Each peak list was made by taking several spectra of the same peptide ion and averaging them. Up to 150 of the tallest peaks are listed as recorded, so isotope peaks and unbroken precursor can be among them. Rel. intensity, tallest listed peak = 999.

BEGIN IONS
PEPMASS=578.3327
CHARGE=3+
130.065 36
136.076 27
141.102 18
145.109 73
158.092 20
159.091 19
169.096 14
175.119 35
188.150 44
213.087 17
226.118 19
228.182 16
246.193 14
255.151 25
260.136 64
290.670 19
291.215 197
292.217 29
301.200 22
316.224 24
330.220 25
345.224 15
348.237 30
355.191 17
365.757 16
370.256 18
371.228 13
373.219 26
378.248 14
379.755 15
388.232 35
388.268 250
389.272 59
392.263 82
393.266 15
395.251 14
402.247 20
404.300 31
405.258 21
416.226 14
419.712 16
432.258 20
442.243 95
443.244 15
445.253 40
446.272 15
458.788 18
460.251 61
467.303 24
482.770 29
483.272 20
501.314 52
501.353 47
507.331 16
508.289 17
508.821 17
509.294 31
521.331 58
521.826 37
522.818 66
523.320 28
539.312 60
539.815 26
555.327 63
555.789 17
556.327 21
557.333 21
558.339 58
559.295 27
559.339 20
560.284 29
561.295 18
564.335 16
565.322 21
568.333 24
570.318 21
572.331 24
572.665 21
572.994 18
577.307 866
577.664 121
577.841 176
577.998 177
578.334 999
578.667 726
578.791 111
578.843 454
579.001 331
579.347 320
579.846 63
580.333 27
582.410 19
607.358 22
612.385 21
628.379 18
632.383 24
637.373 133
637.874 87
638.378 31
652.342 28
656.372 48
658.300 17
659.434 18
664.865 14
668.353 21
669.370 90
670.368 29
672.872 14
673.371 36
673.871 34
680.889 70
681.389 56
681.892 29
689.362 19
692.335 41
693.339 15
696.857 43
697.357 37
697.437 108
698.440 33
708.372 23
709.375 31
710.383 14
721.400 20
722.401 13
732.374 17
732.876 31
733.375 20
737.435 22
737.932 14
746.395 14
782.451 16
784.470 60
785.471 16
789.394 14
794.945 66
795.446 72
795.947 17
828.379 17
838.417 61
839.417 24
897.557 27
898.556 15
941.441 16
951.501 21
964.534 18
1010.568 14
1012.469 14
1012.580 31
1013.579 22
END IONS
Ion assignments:
- 175.119: y_1+ +R
- 692.335: y_6+
- 964.534: y_7+ +K[+144.1021]
- 482.770: y_7++
- 539.312: y_8++ +L
- 637.373: y_10++ +PV
- 680.889: y_11++ +S
- 737.435: y_12++ +I
- 260.136: b_1+ +[+144.1021]-D
- 373.219: b_2+ +I
- 460.251: b_3+ +S
- 656.372: b_5+ +PV
- 521.331: b_7++ +LK[+144.1021]
- 158.092: y_1-NH3+
- 559.295: y_5-H2O+
- 560.284: y_5-NH3+
- 580.333: y_9-NH3++
- 442.243: b_3-H2O+
- 345.224: a_2+
- 432.258: a_3+
- 628.379: a_5+
- 572.331: p-H2O+++
- 578.334: p+++
- 501.314: internal LK[+144.1021]D
- 556.327: internal K[+144.1021]DPA
- 582.410: internal PVLK[+144.1021]
- 697.437: internal PVLK[+144.1021]D
- 145.109: tag ion
- 443.244: b_3-H2O+ iso1
- 483.272: y_7++ iso1
- 521.826: b_7++ iso1
- 539.815: y_8++ iso1
- 561.295: y_5-NH3+ iso1
- 572.665: p-H2O+++ iso1
- 572.994: p-H2O+++ iso2
- 578.667: p+++ iso1
- 579.001: p+++ iso2
- 637.874: y_10++ iso1
- 638.378: y_10++ iso2
- 681.389: y_11++ iso1
- 681.892: y_11++ iso2
- 693.339: y_6+ iso1
- 698.440: internal PVLK[+144.1021]D iso1
- 737.932: y_12++ iso1
Ranking: {"[+144.1021]-DISPVLK[+144.1021]DPASFR": 0.99}
Modified residues: an iTRAQ 4-plex tag on the N-terminus and an iTRAQ 4-plex tag on K7; Chemical formula: C73[13C]6H129N19[15N]2O22; Calculated mass: 1731.9763 Da; Intensity explained: 41%

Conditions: Taxon: Plasmodium falciparum. The technique used to fragment the peptides was HCD.